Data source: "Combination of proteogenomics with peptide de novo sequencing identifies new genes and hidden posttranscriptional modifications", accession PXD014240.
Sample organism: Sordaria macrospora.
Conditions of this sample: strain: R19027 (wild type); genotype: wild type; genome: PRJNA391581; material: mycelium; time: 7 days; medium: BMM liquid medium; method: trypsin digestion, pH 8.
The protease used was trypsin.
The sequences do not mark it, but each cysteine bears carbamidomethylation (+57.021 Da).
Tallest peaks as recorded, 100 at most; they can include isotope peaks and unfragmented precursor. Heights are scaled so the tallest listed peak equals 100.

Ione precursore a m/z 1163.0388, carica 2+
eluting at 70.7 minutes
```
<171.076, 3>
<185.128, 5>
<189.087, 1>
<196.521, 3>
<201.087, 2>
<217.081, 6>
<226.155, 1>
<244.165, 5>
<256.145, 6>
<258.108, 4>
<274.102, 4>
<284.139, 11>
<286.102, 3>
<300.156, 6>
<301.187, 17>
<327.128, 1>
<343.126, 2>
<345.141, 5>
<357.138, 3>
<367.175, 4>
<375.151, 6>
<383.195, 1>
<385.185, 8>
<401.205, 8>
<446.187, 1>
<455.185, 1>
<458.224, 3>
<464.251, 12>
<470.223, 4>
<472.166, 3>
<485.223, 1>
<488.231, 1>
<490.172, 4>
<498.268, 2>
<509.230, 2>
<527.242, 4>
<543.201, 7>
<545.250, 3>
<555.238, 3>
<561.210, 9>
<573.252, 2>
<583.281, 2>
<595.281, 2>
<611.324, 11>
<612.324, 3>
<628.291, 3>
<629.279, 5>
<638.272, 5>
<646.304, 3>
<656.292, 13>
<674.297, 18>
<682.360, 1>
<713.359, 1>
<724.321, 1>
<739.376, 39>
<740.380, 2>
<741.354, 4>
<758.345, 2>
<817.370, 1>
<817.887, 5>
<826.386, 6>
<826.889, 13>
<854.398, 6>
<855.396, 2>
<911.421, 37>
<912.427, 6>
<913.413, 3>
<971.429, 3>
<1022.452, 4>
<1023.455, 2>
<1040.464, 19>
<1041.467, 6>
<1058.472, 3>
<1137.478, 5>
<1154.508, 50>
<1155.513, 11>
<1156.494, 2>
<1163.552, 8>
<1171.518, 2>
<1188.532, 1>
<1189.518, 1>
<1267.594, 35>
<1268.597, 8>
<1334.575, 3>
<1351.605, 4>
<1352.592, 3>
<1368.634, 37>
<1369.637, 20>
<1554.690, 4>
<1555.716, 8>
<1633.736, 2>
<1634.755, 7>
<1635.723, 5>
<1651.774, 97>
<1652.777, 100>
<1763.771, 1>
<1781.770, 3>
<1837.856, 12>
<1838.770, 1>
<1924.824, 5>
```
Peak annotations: 244.17 y2; 301.19 y3; 464.25 y4; 611.32 y5; 682.36 y6; 739.38 y7; 854.40 y8; 911.42 y9; 1040.46 y10; 1154.51 y11; 1267.59 y12; 1368.63 y13; 1554.69 y14; 1651.77 y15; 826.39 y15^2+; 1837.86 y17; 185.13 b2; 300.16 b3; 401.21 b4; 488.23 b5; 545.25 b6; 674.30 b7; 1058.47 b10; 226.16 y2-H2O; 1022.45 y10-H2O; 1137.48 y11-NH3; 1351.61 y13-NH3; 1633.74 y15-H2O; 1634.76 y15-NH3; 817.37 y15-H2O^2+; 817.89 y15-NH3^2+; 1763.77 y16-NH3; 383.20 b4-H2O; 470.22 b5-H2O; 527.24 b6-H2O; 656.29 b7-H2O; 646.30 a7; 171.08 internal TS-H2O; 189.09 internal TS; 217.08 internal DT; 256.15 internal PW-CO; 274.10 internal SGE; 284.14 internal PW; 367.18 internal PWT-H2O; 375.15 internal TSGE; 385.19 internal PWT; 458.22 internal TLNE; 498.27 internal PWTL; 741.35 internal PWTLNE; 612.32 y5 isotope; 740.38 y7 isotope; 855.40 y8 isotope; 912.43 y9 isotope; 1023.46 y10-H2O isotope; 1041.47 y10 isotope; 1155.51 y11 isotope; 1268.60 y12 isotope; 1369.64 y13 isotope; 1652.78 y15 isotope
Sequence: ALDTSGEPWTLNEGDGAFYGPK [confident]
Chemical formula: C104H149N25O36
Mass error: +1.4 ppm
Explained intensity: 84%
Bonds covered: 19 of 21
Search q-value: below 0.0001
Residues whose order the peaks leave open: A1-L2, P21-K22